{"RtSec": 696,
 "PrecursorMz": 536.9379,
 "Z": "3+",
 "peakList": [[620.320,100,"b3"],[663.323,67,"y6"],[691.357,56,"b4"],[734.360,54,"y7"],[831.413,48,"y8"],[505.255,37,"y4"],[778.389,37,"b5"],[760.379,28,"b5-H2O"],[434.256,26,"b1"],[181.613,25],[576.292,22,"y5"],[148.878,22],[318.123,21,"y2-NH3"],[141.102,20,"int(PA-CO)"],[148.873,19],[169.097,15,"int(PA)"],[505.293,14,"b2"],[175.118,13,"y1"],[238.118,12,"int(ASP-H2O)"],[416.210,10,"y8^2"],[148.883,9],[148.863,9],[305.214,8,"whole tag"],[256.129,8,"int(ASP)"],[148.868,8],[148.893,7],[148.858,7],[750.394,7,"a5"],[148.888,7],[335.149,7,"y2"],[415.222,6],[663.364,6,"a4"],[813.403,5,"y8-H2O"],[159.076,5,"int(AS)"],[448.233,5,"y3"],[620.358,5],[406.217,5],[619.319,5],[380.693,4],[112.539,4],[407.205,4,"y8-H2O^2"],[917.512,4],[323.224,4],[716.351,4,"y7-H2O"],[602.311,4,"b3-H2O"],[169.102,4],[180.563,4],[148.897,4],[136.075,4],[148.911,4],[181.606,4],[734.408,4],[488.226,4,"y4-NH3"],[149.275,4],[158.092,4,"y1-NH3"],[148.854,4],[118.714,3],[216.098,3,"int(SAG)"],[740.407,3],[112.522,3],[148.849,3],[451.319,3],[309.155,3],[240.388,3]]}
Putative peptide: [TMTpro]-EADASPASAGIC[Carbamidomethyl]R (99%)
Modifications: a TMTpro tag on the N-terminus and carbamidomethylation on C12
Calculated monoisotopic mass: 1607.7898 Da
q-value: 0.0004
Source protein: Nuclear pore complex protein Nup85 (NUP85, Q9BW27)
Protein positions: 219-231
Residues whose order the peaks leave open: none

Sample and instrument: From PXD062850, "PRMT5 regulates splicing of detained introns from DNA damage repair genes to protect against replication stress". Sample organism: Homo sapiens. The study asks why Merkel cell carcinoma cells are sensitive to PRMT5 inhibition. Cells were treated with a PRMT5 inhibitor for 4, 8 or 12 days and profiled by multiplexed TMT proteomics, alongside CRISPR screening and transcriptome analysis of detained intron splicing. Sample details: material: Merkel cell carcinoma cells. The digestion used trypsin. Acquisition details: instrument Orbitrap Eclipse, fragmentation HCD.